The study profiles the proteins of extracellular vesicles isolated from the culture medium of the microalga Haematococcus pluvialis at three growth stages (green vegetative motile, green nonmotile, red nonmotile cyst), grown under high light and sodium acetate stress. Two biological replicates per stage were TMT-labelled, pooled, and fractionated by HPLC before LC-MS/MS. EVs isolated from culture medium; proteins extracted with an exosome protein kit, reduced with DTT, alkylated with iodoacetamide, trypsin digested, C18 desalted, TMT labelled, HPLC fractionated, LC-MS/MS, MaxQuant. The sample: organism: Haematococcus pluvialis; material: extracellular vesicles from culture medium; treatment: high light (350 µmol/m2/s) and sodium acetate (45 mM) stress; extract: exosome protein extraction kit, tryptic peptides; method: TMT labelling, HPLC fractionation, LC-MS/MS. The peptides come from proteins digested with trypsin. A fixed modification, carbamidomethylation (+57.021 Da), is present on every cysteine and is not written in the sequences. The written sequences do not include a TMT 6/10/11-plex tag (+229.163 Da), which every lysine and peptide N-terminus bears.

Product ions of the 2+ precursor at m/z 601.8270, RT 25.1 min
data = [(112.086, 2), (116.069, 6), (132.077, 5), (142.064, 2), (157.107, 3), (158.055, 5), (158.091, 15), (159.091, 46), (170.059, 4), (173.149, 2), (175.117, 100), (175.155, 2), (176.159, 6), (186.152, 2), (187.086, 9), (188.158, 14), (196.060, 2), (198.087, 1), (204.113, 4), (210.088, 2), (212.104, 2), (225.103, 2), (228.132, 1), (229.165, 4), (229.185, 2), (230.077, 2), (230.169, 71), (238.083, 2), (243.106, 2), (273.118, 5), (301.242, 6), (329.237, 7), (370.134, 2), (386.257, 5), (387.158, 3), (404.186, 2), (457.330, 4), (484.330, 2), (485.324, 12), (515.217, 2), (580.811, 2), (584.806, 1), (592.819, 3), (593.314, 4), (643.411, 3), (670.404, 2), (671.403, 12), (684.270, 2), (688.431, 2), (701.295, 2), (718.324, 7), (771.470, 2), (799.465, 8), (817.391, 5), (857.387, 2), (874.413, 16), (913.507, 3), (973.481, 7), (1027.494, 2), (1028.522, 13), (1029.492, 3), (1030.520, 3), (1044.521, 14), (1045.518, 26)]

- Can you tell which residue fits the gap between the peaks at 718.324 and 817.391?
  Delta = 99.067; match: valine (V) (residue mass 99.068).

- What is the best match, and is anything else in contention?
  VGVWQNDR
ID confidence: secure, 99%

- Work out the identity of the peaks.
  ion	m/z
Imm-R-NH3	112.086
y1-H2O	157.107
y1-NH3	158.091
Imm-W	159.091
y1	175.117
internal ND	230.077
cleaved tag	230.169
internal QN	243.106
y2-NH3	273.118
a1	301.242
b1	329.237
b2	386.257
y3-NH3	387.158
y3	404.186
a3	457.330
b3	485.324
y4-NH3	515.217
precursor-H2O++	592.819
precursor-NH3++	593.314
a4	643.411
b4	671.403
y5-NH3	701.295
y5	718.324
a5	771.470
b5	799.465
y6	817.391
y7-NH3	857.387
y7	874.413
b6	913.507
b7	1028.522

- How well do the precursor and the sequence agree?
  Since the calculated m/z is 601.8276, the error works out to -1.0 ppm.

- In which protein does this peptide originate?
  Heat shock protein 70 (H2DQ69, Haematococcus lacustris), residues 19 to 26; number of other genes with the same peptide: 1.

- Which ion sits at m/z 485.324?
  The identity of the m/z 485.324 peak is b3: the first 3 residues (VGV), charge 1+.

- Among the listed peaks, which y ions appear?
  y1, y3, y5, y6 and y7.